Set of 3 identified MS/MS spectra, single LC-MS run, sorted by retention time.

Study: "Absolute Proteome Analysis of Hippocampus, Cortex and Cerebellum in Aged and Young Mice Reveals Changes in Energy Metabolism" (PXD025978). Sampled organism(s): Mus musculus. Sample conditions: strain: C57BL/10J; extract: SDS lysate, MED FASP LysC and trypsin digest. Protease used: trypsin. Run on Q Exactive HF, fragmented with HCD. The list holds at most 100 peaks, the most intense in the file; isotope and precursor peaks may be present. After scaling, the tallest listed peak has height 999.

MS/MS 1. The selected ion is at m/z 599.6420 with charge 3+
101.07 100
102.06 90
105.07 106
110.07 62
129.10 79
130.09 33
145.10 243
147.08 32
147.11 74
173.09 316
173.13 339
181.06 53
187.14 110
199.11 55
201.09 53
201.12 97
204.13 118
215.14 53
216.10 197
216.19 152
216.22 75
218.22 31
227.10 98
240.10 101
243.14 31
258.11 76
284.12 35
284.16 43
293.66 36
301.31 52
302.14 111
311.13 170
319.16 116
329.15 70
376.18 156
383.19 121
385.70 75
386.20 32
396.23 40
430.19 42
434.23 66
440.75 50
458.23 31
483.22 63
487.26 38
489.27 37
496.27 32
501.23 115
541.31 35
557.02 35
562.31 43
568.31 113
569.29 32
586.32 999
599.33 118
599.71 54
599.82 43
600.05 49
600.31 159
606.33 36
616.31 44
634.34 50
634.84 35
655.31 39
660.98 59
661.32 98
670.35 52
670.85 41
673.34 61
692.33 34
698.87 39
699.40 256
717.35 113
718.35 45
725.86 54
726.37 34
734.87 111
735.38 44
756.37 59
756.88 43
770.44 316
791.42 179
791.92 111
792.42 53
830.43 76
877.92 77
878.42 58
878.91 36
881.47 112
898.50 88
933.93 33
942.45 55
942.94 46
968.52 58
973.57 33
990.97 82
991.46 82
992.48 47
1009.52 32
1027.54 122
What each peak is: y1 +K (147.11); y2 +G (204.13); y10++ (541.31); y12++ +EE (670.35); y13++ +E (734.87); y14++ +L (791.42); b2 +SQ (216.10); b4 +LE (458.23); y1-H2O (129.10); y1-NH3 (130.09); y13-H2O++ (725.86); imm Q (101.07); imm E (102.06); imm H (110.07); y12++ M+1 (670.85); y13-H2O++ M+1 (726.37); y13++ M+1 (735.38); y14++ M+1 (791.92); y14++ M+2 (792.42)
Possible peptides:
1) SQLEEELGTAHRELGK (90%)
Modified residues: none
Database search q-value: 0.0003
Neutral mass: 1795.904 Da

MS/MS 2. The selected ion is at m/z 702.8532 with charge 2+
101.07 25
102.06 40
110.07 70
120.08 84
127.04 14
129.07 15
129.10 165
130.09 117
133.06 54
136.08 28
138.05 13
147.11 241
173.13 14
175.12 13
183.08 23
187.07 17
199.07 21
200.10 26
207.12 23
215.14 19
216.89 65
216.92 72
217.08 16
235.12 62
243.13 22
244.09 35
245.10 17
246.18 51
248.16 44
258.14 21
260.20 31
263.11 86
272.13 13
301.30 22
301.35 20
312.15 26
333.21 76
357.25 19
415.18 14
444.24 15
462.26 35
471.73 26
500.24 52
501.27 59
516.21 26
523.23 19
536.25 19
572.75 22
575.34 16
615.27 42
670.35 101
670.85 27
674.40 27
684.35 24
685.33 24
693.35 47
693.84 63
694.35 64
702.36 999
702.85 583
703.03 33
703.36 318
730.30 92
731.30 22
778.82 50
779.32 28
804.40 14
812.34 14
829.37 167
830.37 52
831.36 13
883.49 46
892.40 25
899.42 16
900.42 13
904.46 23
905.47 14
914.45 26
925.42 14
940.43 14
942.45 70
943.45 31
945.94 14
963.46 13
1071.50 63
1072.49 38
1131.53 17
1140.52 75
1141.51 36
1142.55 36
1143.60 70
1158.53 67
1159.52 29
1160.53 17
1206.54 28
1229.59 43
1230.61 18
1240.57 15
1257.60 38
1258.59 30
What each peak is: y1 +K (147.11); y2 +V (246.18); y3 +S (333.21); y4 +E (462.26); y5 +I (575.34); y6 +V (674.40); y8 +DD (904.46); b2 +RD (272.13); b4 +LD (500.24); b5 +D (615.27); b6 +D (730.30); b7 +V (829.37); b7++ (415.18); b8 +I (942.45); b8++ (471.73); b9 +E (1071.50); b9++ (536.25); b10 +S (1158.53); b11 +V (1257.60); y1-H2O (129.10); y1-NH3 (130.09); y4-H2O (444.24); y11-H2O (1229.59); b7-NH3 (812.34); b8-NH3 (925.42); b10-H2O (1140.52); b10-NH3 (1141.51); b11-NH3 (1240.57); parent-H2O++ (693.35); parent-NH3++ (693.84); parent++ (702.36); int ES-H2O (199.07); int IE-CO (215.14); int ES (217.08); int IE (243.13); imm E (102.06); parent-NH3++ M+1 (694.35); parent++ M+1 (702.85); parent++ M+2 (703.36); b6 M+1 (731.30); b7 M+1 (830.37); y8 M+1 (905.47); b8 M+1 (943.45)
Possible peptides:
1) RDLDDDVIESVK at M+1 (99%)
Modified residues: none
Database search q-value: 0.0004
Neutral mass: 1403.692 Da (M+1 peak)

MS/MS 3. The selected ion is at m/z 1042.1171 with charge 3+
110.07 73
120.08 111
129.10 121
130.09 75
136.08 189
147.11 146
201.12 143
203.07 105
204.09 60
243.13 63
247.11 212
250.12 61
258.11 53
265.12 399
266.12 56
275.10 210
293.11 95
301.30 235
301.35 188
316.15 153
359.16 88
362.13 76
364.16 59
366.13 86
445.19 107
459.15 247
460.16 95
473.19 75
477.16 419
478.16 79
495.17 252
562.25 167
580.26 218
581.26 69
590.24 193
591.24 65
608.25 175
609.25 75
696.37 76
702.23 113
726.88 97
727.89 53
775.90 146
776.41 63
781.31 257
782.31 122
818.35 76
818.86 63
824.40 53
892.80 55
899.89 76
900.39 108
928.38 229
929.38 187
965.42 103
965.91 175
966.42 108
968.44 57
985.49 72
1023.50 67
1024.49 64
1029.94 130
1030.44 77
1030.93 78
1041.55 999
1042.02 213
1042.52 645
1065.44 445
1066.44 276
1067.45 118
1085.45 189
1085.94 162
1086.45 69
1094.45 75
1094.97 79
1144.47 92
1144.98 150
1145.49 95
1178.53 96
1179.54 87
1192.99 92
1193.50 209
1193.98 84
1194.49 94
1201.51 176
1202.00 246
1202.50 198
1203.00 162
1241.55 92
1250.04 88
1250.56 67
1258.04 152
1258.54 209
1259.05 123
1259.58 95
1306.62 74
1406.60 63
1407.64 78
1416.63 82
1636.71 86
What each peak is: y1 +K (147.11); y2 +C (250.12); y3 +N (364.16); y4++ +E (247.11); y7 +SNS (781.31); y8 +F (928.38); y9 +H (1065.44); y10 +I (1178.53); y14++ (818.35); y15++ +Y (899.89); y16++ +M (965.42); y17++ +E (1029.94); y19++ +TQ (1144.47); y20++ +N (1201.51); y21++ +I (1258.04); b2 +EY (293.11); b4 +SD (495.17); b5 +I (608.25); y1-H2O (129.10); y1-NH3 (130.09); y18-NH3++ (1085.45); y20-NH3++ (1192.99); y24-H2O++ (1406.60); b2-H2O (275.10); b3-H2O (362.13); b4-H2O (477.16); b5-H2O (590.24); a2 (265.12); int SD (203.07); int QE (258.11); int SDI (316.15); int TQE (359.16); int YSD (366.13); imm H (110.07); imm F (120.08); imm Y (136.08); a2 M+1 (266.12); b4-H2O M+1 (478.16); b5-H2O M+1 (591.24); b5 M+1 (609.25); y7 M+1 (782.31); y14++ M+1 (818.86); y15++ M+1 (900.39); y8 M+1 (929.38); y16++ M+1 (965.91); y16++ M+2 (966.42); y17++ M+1 (1030.44); y17++ M+2 (1030.93); y20-NH3++ M+1 (1193.50); y20++ M+1 (1202.00); y20++ M+2 (1202.50); y20++ M+3 (1203.00); y21++ M+1 (1258.54); y21++ M+2 (1259.05)
Possible peptides:
1) EYSDIINTQEMYNDDLIHFSNSENCK at M+2 (99%)
Modified residues: none
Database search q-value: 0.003
Neutral mass: 3123.329 Da (M+2 peak)